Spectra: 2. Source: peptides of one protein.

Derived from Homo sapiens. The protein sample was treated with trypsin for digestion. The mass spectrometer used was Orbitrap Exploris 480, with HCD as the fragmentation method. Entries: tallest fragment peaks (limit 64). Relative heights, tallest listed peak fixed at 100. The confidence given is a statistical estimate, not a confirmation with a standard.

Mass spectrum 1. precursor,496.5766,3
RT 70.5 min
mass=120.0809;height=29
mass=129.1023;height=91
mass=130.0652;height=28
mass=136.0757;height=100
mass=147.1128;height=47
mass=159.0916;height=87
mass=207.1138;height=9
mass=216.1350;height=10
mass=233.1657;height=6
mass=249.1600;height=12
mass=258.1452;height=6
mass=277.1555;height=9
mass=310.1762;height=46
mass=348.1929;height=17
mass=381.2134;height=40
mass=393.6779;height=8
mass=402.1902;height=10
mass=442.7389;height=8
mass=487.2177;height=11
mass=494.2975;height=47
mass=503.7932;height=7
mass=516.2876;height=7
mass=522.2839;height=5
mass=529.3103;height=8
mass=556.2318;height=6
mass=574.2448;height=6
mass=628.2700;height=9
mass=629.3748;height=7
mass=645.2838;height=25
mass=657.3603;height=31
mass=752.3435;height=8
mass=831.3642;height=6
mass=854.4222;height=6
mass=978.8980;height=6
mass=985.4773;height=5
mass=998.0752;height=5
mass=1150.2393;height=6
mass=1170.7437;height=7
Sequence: ASKENDWYLAYK [0.99]
What each peak is: {"129.1023": "y1-H2O", "136.0757": "immonium Y", "147.1128": "y1", "159.0916": "immonium W", "216.1350": "internal SK", "249.1600": "internal YL-CO", "258.1452": "internal KE", "277.1555": "internal YL", "310.1762": "y2", "348.1929": "internal YLA", "381.2134": "y3", "487.2177": "internal KEND", "494.2975": "y4", "645.2838": "b6", "657.3603": "y5", "831.3642": "b7"}

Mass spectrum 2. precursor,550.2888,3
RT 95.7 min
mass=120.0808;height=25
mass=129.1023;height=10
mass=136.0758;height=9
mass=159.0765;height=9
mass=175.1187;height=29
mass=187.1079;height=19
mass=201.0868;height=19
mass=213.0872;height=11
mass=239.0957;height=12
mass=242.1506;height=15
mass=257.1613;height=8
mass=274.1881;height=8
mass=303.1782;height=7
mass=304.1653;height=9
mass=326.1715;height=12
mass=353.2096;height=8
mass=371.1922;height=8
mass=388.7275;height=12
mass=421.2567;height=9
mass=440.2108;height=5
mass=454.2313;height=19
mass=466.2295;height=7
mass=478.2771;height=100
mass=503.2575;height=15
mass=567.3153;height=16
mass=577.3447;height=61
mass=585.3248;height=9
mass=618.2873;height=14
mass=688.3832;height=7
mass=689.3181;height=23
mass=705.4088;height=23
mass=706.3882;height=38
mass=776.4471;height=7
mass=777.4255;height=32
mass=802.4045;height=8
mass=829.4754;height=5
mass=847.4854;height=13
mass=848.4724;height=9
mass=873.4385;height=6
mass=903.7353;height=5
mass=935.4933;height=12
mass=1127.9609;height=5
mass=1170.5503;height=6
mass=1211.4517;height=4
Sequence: ETLQLESAAEVGFVR [0.99]
What each peak is: {"120.0808": "immonium F", "159.0765": "internal SA", "175.1187": "y1", "201.0868": "internal AE", "213.0872": "b2-H2O", "242.1506": "internal LQ", "257.1613": "y2-NH3", "274.1881": "y2", "304.1653": "internal VGF", "326.1715": "b3-H2O", "371.1922": "internal QLE", "421.2567": "y3", "454.2313": "b4-H2O", "478.2771": "y4", "567.3153": "b5-H2O", "577.3447": "y5", "585.3248": "b5", "688.3832": "y6-H2O", "706.3882": "y6", "777.4255": "y7", "935.4933": "y9"}

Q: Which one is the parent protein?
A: DNA mismatch repair protein Msh2 (MSH2, P43246).

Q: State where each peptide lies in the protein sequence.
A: ETLQLESAAEVGFVR (7-21), ASKENDWYLAYK (111-122).

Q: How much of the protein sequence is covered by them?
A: The coverage comes to 27 of 934 residues, or 3%.